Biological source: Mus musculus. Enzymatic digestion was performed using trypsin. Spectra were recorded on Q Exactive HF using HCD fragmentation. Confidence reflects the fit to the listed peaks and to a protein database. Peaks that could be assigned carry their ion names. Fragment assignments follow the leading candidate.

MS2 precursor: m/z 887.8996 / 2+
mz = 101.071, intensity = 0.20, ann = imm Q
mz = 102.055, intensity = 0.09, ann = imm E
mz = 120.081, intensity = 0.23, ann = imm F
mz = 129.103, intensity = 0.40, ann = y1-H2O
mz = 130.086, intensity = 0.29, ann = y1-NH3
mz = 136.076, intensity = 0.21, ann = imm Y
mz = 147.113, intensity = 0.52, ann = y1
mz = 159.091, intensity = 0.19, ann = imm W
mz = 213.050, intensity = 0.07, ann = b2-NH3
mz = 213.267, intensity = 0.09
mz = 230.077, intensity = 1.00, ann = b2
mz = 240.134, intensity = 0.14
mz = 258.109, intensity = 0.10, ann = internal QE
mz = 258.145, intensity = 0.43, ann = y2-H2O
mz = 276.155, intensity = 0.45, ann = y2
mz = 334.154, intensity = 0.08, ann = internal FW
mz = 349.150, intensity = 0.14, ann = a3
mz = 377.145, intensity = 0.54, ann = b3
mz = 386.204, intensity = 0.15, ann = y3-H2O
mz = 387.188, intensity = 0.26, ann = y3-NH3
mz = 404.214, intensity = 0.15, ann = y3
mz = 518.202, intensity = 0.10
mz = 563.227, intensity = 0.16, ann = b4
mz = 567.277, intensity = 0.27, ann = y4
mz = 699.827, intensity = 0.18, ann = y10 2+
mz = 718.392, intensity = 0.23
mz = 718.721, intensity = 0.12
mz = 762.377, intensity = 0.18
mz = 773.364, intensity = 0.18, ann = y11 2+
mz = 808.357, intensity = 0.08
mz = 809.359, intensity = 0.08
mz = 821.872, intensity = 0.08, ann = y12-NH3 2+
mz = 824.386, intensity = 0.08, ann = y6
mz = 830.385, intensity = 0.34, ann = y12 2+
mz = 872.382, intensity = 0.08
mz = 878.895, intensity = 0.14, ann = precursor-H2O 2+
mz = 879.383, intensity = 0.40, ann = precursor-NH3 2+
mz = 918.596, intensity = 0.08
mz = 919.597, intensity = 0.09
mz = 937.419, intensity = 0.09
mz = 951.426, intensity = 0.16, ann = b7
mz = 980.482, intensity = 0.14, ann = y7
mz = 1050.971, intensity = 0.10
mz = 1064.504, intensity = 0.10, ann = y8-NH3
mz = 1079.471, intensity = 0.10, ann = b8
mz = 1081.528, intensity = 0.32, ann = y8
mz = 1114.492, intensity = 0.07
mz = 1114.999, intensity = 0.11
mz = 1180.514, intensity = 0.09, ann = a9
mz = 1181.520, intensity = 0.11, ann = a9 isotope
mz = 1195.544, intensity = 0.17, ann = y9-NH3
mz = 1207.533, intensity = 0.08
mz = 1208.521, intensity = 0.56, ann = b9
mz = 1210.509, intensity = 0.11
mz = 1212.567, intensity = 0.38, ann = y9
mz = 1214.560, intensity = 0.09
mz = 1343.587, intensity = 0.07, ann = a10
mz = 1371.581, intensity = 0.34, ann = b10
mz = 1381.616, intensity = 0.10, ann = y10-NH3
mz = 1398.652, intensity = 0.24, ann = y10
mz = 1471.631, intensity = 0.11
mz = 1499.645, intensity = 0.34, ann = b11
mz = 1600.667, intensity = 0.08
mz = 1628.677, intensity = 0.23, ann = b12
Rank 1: DNFWMTRQEYQEK (confidence 99%)
Elemental formula: C78H111N21O25S; Monoisotopic mass: 1773.7781 Da; Precursor error: +3.7 ppm; Bonds covered: 12 of 12; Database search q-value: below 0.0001; Taxon: Mus musculus; Observed mass: 1773.785 Da